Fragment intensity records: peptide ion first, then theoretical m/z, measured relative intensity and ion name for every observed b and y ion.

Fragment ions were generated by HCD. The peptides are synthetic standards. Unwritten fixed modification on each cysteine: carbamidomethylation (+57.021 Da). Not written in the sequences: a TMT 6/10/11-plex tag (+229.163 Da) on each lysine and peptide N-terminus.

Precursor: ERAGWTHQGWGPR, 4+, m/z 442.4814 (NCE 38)
```
peak(136.589, 2) <y2++>
peak(175.119, 35) <y1>
peak(258.161, 16) <b2++>
peak(272.172, 25) <y2>
peak(293.679, 2) <b3++>
peak(322.190, 10) <b4++>
peak(329.193, 100) <y3>
peak(356.524, 10) <b7+++>
peak(359.213, 11) <b1>
peak(399.211, 17) <b8+++>
peak(415.230, 21) <b5++>
peak(418.218, 8) <b9+++>
peak(419.209, 5) <y7++>
peak(465.753, 72) <b6++>
peak(469.733, 2) <y8++>
peak(499.251, 8) <b11+++>
peak(515.273, 37) <y4>
peak(531.602, 2) <b12+++>
peak(534.283, 43) <b7++>
peak(572.294, 84) <y5>
peak(598.312, 5) <b8++>
peak(626.823, 5) <b9++>
peak(643.372, 2) <b4>
peak(700.353, 24) <y6>
peak(748.373, 1) <b11++>
peak(829.452, 3) <b5>
peak(837.411, 2) <y7>
peak(930.500, 8) <b6>
```

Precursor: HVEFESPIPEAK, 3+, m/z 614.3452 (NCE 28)
```
peak(298.174, 3) <b3++>
peak(337.208, 100) <y4++>
peak(367.229, 2) <b1>
peak(371.708, 4) <b4++>
peak(376.276, 5) <y1>
peak(436.229, 6) <b5++>
peak(442.276, 3) <y6++>
peak(447.313, 18) <y2>
peak(466.298, 3) <b2>
peak(479.745, 22) <b6++>
peak(485.792, 1) <y7++>
peak(528.272, 28) <b7++>
peak(576.355, 10) <y3>
peak(584.814, 5) <b8++>
peak(595.340, 7) <b3>
peak(673.408, 86) <y4>
peak(742.409, 3) <b4>
peak(786.492, 2) <y5>
peak(871.451, 7) <b5>
peak(883.545, 3) <y6>
peak(958.483, 16) <b6>
peak(1055.536, 1) <b7>
peak(1168.620, 19) <b8>
```

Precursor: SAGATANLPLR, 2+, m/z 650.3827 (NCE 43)
```
peak(175.119, 87) <y1>
peak(288.203, 5) <y2>
peak(317.202, 42) <b1>
peak(385.256, 45) <y3>
peak(388.239, 21) <b2>
peak(445.261, 26) <b3>
peak(498.340, 16) <y4>
peak(516.298, 42) <b4>
peak(612.383, 7) <y5>
peak(617.346, 49) <b5>
peak(683.420, 10) <y6>
peak(688.383, 50) <b6>
peak(784.468, 9) <y7>
peak(802.426, 100) <b7>
peak(855.505, 5) <y8>
peak(912.526, 16) <y9>
peak(915.510, 21) <b8>
peak(983.563, 19) <y10>
peak(1125.646, 10) <b10>
```

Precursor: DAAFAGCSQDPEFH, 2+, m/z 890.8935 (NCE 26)
```
peak(156.077, 66) <y1>
peak(303.145, 44) <y2>
peak(345.197, 8) <b1>
peak(416.234, 8) <b2>
peak(432.188, 3) <y3>
peak(487.271, 13) <b3>
peak(529.241, 100) <y4>
peak(634.340, 17) <b4>
peak(644.267, 8) <y5>
peak(705.377, 19) <b5>
peak(762.398, 7) <b6>
peak(859.358, 3) <y7>
peak(922.429, 12) <b7>
peak(1009.461, 6) <b8>
peak(1019.389, 1) <y8>
peak(1076.410, 5) <y9>
peak(1137.520, 11) <b9>
peak(1147.447, 4) <y10>
peak(1252.547, 80) <b10>
peak(1294.516, 4) <y11>
peak(1365.553, 2) <y12>
peak(1436.590, 2) <y13>
peak(1478.642, 13) <b12>
peak(1625.710, 9) <b13>
```

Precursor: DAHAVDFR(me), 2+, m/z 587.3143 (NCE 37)
```
peak(189.135, 21) <y1>
peak(312.669, 8) <b4++>
peak(336.203, 100) <y2>
peak(345.197, 15) <b1>
peak(362.203, 2) <b5++>
peak(416.234, 11) <b2>
peak(419.716, 12) <b6++>
peak(451.230, 2) <y3>
peak(550.298, 3) <y4>
peak(553.293, 15) <b3>
peak(621.336, 2) <y5>
peak(624.330, 15) <b4>
peak(723.399, 6) <b5>
peak(758.394, 4) <y6>
peak(829.432, 7) <y7>
peak(838.426, 35) <b6>
peak(985.494, 2) <b7>
```

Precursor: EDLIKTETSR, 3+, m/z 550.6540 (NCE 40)
```
peak(175.119, 74) <y1>
peak(262.151, 10) <y2>
peak(359.213, 22) <b1>
peak(363.199, 42) <y3>
peak(474.240, 100) <b2>
peak(475.777, 7) <y6++>
peak(492.241, 8) <y4>
peak(529.337, 58) <b5++>
peak(532.319, 8) <y7++>
peak(579.860, 21) <b6++>
peak(587.324, 60) <b3>
peak(588.861, 55) <y8++>
peak(593.289, 18) <y5>
peak(644.382, 42) <b7++>
peak(646.375, 20) <y9++>
peak(694.906, 14) <b8++>
peak(700.408, 29) <b4>
peak(738.422, 40) <b9++>
peak(950.547, 8) <y6>
peak(1063.631, 4) <y7>
```

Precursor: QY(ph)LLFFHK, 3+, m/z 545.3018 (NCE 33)
```
peak(120.081, 83) <imm. F>
peak(257.171, 100) <y2++>
peak(330.705, 56) <y3++>
peak(358.229, 6) <b1>
peak(376.276, 84) <y1>
peak(404.239, 33) <y4++>
peak(460.781, 4) <y5++>
peak(513.335, 97) <y2>
peak(601.258, 27) <b2>
peak(629.815, 6) <b7++>
peak(660.403, 42) <y3>
peak(714.343, 55) <b3>
peak(807.471, 15) <y4>
peak(827.427, 78) <b4>
peak(920.556, 2) <y5>
peak(974.495, 47) <b5>
peak(1121.563, 17) <b6>
```

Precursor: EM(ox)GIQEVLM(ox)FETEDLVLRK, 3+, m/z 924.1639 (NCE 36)
```
peak(266.692, 2) <y2++>
peak(323.234, 3) <y3++>
peak(359.213, 27) <b1>
peak(372.768, 4) <y4++>
peak(376.276, 29) <y1>
peak(429.310, 100) <y5++>
peak(486.824, 23) <y6++>
peak(506.248, 6) <b2>
peak(532.377, 4) <y2>
peak(551.345, 13) <y7++>
peak(563.270, 7) <b3>
peak(601.869, 24) <y8++>
peak(645.461, 6) <y3>
peak(666.390, 9) <y9++>
peak(676.354, 18) <b4>
peak(739.924, 16) <y10++>
peak(744.529, 5) <y4>
peak(804.412, 13) <b5>
peak(813.442, 6) <y11++>
peak(869.984, 3) <y12++>
peak(933.455, 34) <b6>
peak(972.640, 11) <y6>
peak(984.040, 4) <y14++>
peak(1032.523, 26) <b7>
peak(1048.069, 5) <y15++>
peak(1133.122, 4) <y17++>
peak(1145.607, 17) <b8>
peak(1202.731, 21) <y8>
peak(1292.643, 3) <b9>
peak(1331.773, 14) <y9>
peak(1478.842, 17) <y10>
peak(1625.877, 3) <y11>
```

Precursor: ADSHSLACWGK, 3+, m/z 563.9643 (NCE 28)
```
peak(310.192, 2) <y3++>
peak(320.666, 26) <b4++>
peak(364.182, 100) <b5++>
peak(376.276, 15) <y1>
peak(390.207, 17) <y4++>
peak(416.234, 15) <b2>
peak(420.724, 55) <b6++>
peak(425.726, 3) <y5++>
peak(433.297, 99) <y2>
peak(456.243, 95) <b7++>
peak(482.268, 1) <y6++>
peak(503.266, 6) <b3>
peak(525.784, 2) <y7++>
peak(536.258, 58) <b8++>
peak(619.377, 73) <y3>
peak(629.298, 8) <b9++>
peak(637.829, 5) <y9++>
peak(640.325, 13) <b4>
peak(657.809, 3) <b10++>
peak(727.357, 9) <b5>
peak(779.407, 51) <y4>
peak(840.441, 5) <b6>
peak(850.444, 39) <y5>
peak(911.478, 10) <b7>
peak(963.528, 6) <y6>
peak(1050.560, 3) <y7>
peak(1071.509, 3) <b8>
```

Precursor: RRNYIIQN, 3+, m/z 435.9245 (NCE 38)
```
peak(133.061, 46) <y1>
peak(271.690, 8) <b2++>
peak(328.711, 17) <b3++>
peak(410.243, 82) <b4++>
peak(466.785, 100) <b5++>
peak(523.327, 52) <b6++>
peak(587.356, 20) <b7++>
```

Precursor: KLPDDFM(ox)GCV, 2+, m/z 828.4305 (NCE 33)
```
peak(278.117, 14) <y2>
peak(335.138, 4) <y3>
peak(482.174, 3) <y4>
peak(514.313, 100) <b5++>
peak(587.428, 19) <b1>
peak(587.847, 28) <b6++>
peak(629.242, 2) <y5>
peak(661.365, 24) <b7++>
peak(689.876, 11) <b8++>
peak(700.512, 20) <b2>
peak(769.891, 20) <b9++>
peak(912.592, 6) <b4>
peak(956.349, 4) <y8>
peak(1027.619, 14) <b5>
peak(1069.433, 1) <y9>
peak(1174.687, 6) <b6>
peak(1321.723, 1) <b7>
peak(1378.744, 2) <b8>
```

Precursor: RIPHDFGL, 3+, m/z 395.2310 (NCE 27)
```
peak(132.102, 17) <y1>
peak(189.123, 9) <y2>
peak(367.237, 8) <b4++>
peak(424.751, 100) <b5++>
peak(498.285, 25) <b6++>
peak(526.796, 89) <b7++>
```

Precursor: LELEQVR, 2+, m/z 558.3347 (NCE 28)
```
peak(175.119, 100) <y1>
peak(274.187, 6) <y2>
peak(343.254, 33) <b1>
peak(402.246, 54) <y3>
peak(472.297, 47) <b2>
peak(531.289, 7) <y4>
peak(585.381, 29) <b3>
peak(644.373, 30) <y5>
peak(714.424, 60) <b4>
peak(773.415, 25) <y6>
peak(842.482, 53) <b5>
peak(941.551, 31) <b6>
```